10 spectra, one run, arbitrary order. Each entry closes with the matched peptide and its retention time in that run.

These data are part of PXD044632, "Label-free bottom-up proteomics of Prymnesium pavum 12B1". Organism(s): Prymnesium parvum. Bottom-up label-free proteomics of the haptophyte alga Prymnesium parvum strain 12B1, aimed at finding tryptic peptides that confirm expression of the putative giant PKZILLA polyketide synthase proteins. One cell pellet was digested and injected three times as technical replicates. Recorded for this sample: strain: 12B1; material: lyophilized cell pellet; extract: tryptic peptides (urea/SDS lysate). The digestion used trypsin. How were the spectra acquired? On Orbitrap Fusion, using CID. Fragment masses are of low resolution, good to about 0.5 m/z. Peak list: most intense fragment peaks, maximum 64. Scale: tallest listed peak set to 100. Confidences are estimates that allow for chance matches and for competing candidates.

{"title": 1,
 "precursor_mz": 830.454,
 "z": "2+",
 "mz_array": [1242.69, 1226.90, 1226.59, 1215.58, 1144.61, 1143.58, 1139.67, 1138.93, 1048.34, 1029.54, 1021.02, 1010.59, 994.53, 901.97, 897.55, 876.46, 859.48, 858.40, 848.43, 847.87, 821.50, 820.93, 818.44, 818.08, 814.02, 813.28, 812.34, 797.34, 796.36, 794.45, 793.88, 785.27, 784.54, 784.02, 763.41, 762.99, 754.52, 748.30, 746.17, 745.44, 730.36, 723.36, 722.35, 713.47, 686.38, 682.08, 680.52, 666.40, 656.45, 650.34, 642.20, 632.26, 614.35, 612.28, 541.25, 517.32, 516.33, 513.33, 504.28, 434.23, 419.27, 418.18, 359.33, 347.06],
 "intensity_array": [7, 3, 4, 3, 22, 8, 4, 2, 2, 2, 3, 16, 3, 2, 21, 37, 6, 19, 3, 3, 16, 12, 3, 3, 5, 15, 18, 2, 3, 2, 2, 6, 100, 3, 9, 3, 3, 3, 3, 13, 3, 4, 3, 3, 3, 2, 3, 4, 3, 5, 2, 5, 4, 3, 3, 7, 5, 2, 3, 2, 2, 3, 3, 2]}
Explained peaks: {"y4": 418.18, "y5 +V": 517.32, "y8 +PGI": 784.54, "y9 +L": 897.55, "y10 +L": 1010.59, "y11 +E": 1139.67, "b4": 434.23, "b6 +SE": 650.34, "b7 +L": 763.41, "b8 +L": 876.46, "b11 +PGI": 1143.58, "b12 +V": 1242.69, "b5-NH3": 504.28, "b6-H2O": 632.26, "b7-H2O": 745.44, "b8-H2O": 858.40, "a8": 848.43, "p-H2O^2": 821.50}
Peptide call: SFAQSELLPGIVAATR [99%]
Retention time: 101.8 min

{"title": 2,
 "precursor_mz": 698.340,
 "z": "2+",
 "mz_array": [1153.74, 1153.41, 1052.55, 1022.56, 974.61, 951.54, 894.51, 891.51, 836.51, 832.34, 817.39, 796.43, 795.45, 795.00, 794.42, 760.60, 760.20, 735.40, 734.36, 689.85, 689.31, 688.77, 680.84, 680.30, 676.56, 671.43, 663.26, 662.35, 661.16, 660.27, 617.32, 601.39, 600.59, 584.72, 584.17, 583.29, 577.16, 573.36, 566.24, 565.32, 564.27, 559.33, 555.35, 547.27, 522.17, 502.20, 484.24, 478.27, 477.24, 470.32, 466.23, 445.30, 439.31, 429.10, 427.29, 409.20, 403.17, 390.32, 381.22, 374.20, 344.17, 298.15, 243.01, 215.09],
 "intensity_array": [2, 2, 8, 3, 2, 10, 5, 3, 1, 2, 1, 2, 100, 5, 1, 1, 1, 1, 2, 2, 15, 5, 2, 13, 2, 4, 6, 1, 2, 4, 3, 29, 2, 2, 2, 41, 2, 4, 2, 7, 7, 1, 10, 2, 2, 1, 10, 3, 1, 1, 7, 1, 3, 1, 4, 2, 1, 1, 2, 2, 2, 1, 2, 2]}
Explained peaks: {"y4": 478.27, "y7 +PGY": 795.45, "y8 +V": 894.51, "y9 +G": 951.54, "y10 +T": 1052.55, "y11 +T": 1153.74, "b6": 601.39, "b4-H2O": 427.29, "b5-H2O": 484.24, "b6-H2O": 583.29, "a6": 573.36, "y6-H2O or b7-H2O": 680.30, "p-H2O^2": 689.31, "b6-H2O 13C": 584.17, "y7 13C": 796.43}
Peptide call: ELTTGVPGYEMAK [99%]
Retention time: 68.7 min

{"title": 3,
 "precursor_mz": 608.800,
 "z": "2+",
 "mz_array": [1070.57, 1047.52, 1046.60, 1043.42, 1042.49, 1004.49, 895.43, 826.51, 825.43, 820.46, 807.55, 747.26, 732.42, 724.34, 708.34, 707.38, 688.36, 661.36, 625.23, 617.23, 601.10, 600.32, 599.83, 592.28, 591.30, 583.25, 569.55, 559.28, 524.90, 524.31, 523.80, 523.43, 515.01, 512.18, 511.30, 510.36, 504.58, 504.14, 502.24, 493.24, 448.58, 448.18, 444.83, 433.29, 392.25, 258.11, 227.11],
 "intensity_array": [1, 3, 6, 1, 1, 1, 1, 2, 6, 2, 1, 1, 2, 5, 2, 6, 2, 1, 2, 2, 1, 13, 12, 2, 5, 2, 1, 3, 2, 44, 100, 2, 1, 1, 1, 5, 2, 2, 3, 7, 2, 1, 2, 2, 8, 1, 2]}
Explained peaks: {"y3 +GC[Carbamidomethyl]R": 392.25, "y4 +T": 493.24, "y6 +DV": 707.38, "y9 +PEL": 1046.60, "y9^2": 523.80, "y10^2 +A": 559.28, "b5": 510.36, "b7 +DV": 724.34, "b8 +T": 825.43, "p-H2O^2": 599.83, "b5 13C": 511.30, "y6 13C": 708.34, "b8 13C": 826.51, "y9 13C": 1047.52}
Peptide call: VAPELDVTGC[Carbamidomethyl]R [99%]
Retention time: 55.2 min

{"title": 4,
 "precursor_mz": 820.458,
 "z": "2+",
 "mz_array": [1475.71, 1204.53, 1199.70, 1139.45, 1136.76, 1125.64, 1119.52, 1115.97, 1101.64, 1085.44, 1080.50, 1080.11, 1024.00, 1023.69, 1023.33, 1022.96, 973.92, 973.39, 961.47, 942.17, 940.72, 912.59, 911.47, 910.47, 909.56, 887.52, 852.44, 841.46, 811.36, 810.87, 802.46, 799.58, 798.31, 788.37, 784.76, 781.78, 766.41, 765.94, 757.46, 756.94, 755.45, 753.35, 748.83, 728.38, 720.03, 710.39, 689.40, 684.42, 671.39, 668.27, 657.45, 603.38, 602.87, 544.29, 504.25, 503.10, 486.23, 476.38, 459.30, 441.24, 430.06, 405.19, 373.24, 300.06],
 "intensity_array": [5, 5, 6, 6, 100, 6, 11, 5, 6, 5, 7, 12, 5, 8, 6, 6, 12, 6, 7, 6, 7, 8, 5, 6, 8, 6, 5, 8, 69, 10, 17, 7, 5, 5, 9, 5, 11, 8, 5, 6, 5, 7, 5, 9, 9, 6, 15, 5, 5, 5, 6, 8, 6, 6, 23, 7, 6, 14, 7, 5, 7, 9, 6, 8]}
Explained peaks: {"y3 +PTR": 373.24, "y6 +QLG": 671.39, "y7 +G": 728.38, "y8 +L": 841.46, "y9 +V": 940.72, "y11 +PV": 1136.76, "b4": 405.19, "b5 +V": 504.25, "b8 +PVV": 799.58, "b9 +L": 912.59, "y7-H2O": 710.39, "b5-H2O": 486.23, "b11-NH3": 1080.50, "a5": 476.38, "p-H2O^2": 811.36}
Peptide call: FGEAVPVVLGQLGPTR [99%]
Retention time: 99.3 min

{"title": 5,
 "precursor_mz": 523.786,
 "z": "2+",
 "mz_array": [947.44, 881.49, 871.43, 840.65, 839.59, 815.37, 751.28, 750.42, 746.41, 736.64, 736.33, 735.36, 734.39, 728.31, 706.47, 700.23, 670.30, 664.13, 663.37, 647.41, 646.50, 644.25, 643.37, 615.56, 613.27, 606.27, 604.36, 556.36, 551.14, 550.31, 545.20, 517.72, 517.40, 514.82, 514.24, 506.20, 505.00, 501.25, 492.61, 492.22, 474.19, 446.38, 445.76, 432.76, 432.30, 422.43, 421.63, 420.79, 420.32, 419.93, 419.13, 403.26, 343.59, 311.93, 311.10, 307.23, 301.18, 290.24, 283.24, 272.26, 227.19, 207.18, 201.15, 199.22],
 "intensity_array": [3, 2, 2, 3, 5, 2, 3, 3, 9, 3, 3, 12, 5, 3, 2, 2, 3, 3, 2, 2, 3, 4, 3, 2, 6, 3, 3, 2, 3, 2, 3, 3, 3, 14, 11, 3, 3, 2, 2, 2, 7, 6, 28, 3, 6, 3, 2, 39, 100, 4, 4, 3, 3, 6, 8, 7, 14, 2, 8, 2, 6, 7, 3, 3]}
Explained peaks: {"y3 +PGK": 301.18, "y4 +M": 432.30, "y6 +TI": 646.50, "y8^2 +PF": 445.76, "b6": 615.56, "b7 +M": 746.41, "y3-H2O": 283.24, "p-H2O^2": 514.82}
Peptide call: VGPFTIMPGK [99%]
Retention time: 81.1 min

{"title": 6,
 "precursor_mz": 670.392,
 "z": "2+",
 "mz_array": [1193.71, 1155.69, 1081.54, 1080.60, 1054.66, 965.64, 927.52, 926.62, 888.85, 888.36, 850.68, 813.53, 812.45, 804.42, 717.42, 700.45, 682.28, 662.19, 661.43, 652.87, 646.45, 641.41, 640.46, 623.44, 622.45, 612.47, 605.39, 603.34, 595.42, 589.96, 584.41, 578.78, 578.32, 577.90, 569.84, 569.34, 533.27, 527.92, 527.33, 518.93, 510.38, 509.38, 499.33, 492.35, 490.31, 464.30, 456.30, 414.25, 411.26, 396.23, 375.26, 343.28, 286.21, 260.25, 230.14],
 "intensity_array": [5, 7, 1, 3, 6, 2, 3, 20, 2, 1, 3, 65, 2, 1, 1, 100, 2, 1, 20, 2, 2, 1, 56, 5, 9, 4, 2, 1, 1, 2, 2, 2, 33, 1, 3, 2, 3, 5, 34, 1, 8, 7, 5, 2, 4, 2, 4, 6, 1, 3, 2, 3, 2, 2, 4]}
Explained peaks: {"y2 +LK": 260.25, "y3 +D": 375.26, "y4 +D": 490.31, "y5 +L": 603.34, "y6 +P": 700.45, "y7 +L": 813.53, "y8 +L": 926.62, "y9 +Q": 1054.66, "y9^2": 527.92, "y10 +T": 1155.69, "y10^2": 578.32, "b3 +AIT": 286.21, "b4 +Q": 414.25, "b5 +L": 527.33, "b6 +L": 640.46, "b8 +PL": 850.68, "b9 +D": 965.64, "b10 +D": 1080.60, "b11 +L": 1193.71, "b4-H2O": 396.23, "b5-H2O": 509.38, "b5-NH3": 510.38, "b6-H2O": 622.45, "a5": 499.33, "a6": 612.47, "p-H2O^2": 661.43, "b6 13C": 641.41, "y8 13C": 927.52, "b10 13C": 1081.54}
Peptide call: AITQLLPLDDLK [99%]
Retention time: 103.0 min

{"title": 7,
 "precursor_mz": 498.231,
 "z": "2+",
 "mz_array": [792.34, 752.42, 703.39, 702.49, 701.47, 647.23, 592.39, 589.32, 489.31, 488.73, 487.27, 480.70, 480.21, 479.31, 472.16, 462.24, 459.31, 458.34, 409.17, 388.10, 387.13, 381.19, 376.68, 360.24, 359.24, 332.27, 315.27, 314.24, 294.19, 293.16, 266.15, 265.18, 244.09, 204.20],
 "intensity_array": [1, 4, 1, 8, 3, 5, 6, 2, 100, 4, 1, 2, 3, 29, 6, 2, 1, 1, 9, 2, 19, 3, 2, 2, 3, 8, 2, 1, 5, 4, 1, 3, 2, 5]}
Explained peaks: {"y2 +GK": 204.20, "y3 +Q": 332.27, "y4 +F": 479.31, "y5 +I": 592.39, "y6 +C[Carbamidomethyl]": 752.42, "b2 +QD": 244.09, "b6": 792.34, "b3-NH3": 387.13, "b5-NH3": 647.23, "p-H2O^2": 489.31, "b3-NH3 13C": 388.10, "y4 13C": 480.21}
Peptide call: QDC[Carbamidomethyl]IFQGK [99%]
Retention time: 39.8 min

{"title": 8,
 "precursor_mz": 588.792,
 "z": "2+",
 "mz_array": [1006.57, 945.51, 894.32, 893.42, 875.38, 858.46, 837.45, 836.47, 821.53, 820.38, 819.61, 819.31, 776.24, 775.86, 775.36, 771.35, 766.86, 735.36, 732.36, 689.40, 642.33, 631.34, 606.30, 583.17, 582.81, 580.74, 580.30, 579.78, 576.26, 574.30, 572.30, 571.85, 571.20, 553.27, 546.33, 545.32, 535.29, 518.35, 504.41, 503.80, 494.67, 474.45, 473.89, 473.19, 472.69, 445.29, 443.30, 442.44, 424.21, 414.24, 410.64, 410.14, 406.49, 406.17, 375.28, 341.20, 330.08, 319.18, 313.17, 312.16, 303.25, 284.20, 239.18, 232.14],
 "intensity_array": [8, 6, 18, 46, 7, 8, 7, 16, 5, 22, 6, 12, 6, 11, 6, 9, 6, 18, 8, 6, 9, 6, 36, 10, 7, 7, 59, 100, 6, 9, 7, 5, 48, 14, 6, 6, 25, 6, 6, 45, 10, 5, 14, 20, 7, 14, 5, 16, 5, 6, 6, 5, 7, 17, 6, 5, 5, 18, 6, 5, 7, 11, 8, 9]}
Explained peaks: {"y2 +GR": 232.14, "y3 +S": 319.18, "y4 +S": 406.17, "y5 +E": 535.29, "y6 +A": 606.30, "y7 +E": 735.36, "y8 +T": 836.47, "y9 +G": 893.42, "y10 +L": 1006.57, "y10^2": 503.80, "b3 +GLL": 284.20, "b4 +G": 341.20, "b5 +T": 442.44, "b6 +E": 571.20, "b7 +A": 642.33, "b8 +E": 771.35, "b9 +S": 858.46, "b10 +S": 945.51, "y8-NH3": 819.31, "y9-H2O": 875.38, "b5-H2O": 424.21, "b6-H2O": 553.27, "a4": 313.17, "a5": 414.24, "p-H2O^2": 579.78, "b5 13C": 443.30, "y8 13C": 837.45, "y9 13C": 894.32}
Peptide call: GLLGTEAESSGR [99%]
Retention time: 44.5 min

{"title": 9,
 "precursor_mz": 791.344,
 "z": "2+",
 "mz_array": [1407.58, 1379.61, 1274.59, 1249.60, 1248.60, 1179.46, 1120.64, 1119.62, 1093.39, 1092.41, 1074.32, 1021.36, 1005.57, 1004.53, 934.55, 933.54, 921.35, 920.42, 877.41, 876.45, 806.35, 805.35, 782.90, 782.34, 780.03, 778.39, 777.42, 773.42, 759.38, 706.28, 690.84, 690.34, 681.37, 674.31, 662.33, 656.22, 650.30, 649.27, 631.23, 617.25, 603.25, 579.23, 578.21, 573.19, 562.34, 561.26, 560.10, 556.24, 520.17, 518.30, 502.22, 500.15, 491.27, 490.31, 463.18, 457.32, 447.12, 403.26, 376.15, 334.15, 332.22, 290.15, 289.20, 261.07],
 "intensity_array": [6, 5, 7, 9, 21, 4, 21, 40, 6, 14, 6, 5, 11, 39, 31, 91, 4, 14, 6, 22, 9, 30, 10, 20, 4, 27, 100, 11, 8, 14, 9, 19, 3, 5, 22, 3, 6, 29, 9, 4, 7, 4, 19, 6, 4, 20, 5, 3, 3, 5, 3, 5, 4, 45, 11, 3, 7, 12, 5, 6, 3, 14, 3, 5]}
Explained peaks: {"y2 +DR": 290.15, "y3 +I": 403.26, "y4 +S": 490.31, "y5 +A": 561.26, "y6 +T": 662.33, "y7 +D": 777.42, "y8 +V": 876.45, "y9 +G": 933.54, "y10 +A": 1004.53, "y11 +D": 1119.62, "y12 +E": 1248.60, "y13^2 +M": 690.34, "b3 +MAM": 334.15, "b4 +E": 463.18, "b5 +D": 578.21, "b6 +A": 649.27, "b7 +G": 706.28, "b8 +V": 805.35, "b9 +D": 920.42, "b10 +T": 1021.36, "b11 +A": 1092.41, "b12 +S": 1179.46, "b14 +ID": 1407.58, "y7-H2O": 759.38, "y13-H2O^2": 681.37, "b6-H2O": 631.23, "b13-H2O": 1274.59, "p-H2O^2": 782.34, "y4 13C": 491.27, "y5 13C": 562.34, "b5 13C": 579.23, "b6 13C": 650.30, "y7 13C": 778.39, "b8 13C": 806.35, "y8 13C": 877.41, "b9 13C": 921.35, "y9 13C": 934.55, "y10 13C": 1005.57, "b11 13C": 1093.39, "y11 13C": 1120.64, "y12 13C": 1249.60}
Peptide call: MAMEDAGVDTASIDR [99%]
Retention time: 67.3 min

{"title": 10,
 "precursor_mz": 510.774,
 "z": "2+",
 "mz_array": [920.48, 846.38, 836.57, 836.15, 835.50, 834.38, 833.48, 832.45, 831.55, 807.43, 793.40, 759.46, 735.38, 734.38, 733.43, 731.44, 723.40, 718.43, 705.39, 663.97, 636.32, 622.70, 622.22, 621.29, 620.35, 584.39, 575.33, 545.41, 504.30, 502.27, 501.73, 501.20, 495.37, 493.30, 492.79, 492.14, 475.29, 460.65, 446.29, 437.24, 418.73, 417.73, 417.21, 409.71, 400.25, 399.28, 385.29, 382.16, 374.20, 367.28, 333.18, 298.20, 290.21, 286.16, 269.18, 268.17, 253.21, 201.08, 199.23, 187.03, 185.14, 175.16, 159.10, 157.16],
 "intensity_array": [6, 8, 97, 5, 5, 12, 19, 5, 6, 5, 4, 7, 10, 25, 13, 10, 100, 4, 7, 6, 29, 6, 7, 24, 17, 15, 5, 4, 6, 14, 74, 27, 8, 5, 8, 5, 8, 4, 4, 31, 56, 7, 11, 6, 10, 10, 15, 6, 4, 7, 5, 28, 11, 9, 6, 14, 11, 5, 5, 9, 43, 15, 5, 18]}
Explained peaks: {"y1 +R": 175.16, "y2 +D": 290.21, "y3 +F": 437.24, "y5 +QA": 636.32, "y6 +S": 723.40, "y7 +L": 836.57, "y7^2": 418.73, "y8^2 +L": 475.29, "b2 +AL": 185.14, "b3 +L": 298.20, "b4 +S": 385.29, "b6 +QA": 584.39, "b7 +F": 731.44, "b8 +D": 846.38, "y6-H2O": 705.39, "b4-H2O": 367.28, "b5-H2O": 495.37, "a2 or y1-H2O": 157.16, "p-H2O^2": 501.73}
Peptide call: ALLSQAFDR [99%]
Retention time: 71.2 min